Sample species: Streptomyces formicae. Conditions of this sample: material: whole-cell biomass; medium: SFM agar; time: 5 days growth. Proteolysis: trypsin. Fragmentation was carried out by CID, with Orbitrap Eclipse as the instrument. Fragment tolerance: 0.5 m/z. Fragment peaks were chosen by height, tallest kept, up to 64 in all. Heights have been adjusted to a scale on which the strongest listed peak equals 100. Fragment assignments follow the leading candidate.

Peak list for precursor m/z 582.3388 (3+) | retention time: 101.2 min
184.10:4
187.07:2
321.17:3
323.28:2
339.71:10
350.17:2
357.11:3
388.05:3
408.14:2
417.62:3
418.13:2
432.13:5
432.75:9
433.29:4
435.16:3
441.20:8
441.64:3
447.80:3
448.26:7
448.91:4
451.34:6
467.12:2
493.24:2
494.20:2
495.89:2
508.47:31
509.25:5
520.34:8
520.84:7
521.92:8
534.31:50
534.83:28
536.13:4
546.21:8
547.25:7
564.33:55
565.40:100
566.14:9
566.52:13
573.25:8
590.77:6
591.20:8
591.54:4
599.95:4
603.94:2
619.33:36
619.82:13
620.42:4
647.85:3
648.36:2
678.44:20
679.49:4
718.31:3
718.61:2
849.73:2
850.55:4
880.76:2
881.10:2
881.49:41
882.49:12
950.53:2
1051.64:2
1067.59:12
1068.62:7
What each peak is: 451.34 y1+ +K[TMTpro] | 508.47 y2+ +G | 565.40 y3+ +G | 678.44 y4+ +L | 339.71 y4++ | 432.75 y5++ +W | 718.31 b3+ +[TMTpro]-IWN | 881.49 b4+ +Y | 441.20 b4++ | 1067.59 b5+ +W | 534.31 b5++ | 591.20 b6++ +L | 619.33 b7++ +G | 647.85 b8++ +G | 679.49 y4+ isotope | 882.49 b4+ isotope | 1068.62 b5+ isotope
Candidate peptides:
1. [TMTpro]-IWNYWLGGK[TMTpro] (prob. 99%)
Chemical formula: C73[13C]14H127N15[15N]4O18
Calculated mass: 1743.9958 Da
Species: Streptomyces formicae
Observed mass: 1743.995 Da